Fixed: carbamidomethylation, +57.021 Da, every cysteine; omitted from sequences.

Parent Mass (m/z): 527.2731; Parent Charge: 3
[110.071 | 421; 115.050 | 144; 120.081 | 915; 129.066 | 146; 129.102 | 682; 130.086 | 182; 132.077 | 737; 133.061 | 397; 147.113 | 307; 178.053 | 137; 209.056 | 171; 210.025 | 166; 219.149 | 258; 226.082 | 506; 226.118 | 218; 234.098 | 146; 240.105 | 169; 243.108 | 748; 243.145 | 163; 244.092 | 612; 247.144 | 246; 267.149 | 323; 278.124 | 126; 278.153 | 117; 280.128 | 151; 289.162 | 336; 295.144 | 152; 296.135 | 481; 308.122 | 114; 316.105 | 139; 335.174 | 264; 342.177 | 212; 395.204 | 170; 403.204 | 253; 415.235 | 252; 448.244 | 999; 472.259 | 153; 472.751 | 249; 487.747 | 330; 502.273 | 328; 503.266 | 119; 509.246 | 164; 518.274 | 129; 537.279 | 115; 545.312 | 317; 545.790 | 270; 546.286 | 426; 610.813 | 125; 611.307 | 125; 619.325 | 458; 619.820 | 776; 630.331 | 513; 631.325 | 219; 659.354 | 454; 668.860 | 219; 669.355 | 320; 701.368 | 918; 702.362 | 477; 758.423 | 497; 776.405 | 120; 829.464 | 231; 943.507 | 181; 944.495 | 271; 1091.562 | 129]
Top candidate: NQVFFN[Deamidated]KAQVNNR, probable, 85%; or NQVFFNKAQVNNR picked at isotope +1, outside chance, 10%
The 1 Da shift has two readings: isotope or deamidation.
Modified residues: deamidation on N6
Formula: C69H106N22O21
Monoisotopic mass: 1578.7903 Da
Precursor error: +4.5 ppm
Matched intensity: 37%
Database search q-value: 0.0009
Measured neutral mass: 1578.797 Da
Residues the ladder does not order: N1-Q2, N12-R13
Interpreted peaks under the best match:
immonium F 120.081
b2-NH3 226.082
b2 243.108
y2 289.162
b3 342.177
y3 403.204
y7++ 415.235
y8++ 472.751
y4 502.273
y9++ 546.286
y10-NH3++ 611.307
y10++ 619.820
y5 630.331
y11++ 669.355
y6 701.368
y7 829.464
y8 944.495
y9 1091.562

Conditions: Peptides were generated by digestion with trypsin. The instrument used was Q Exactive.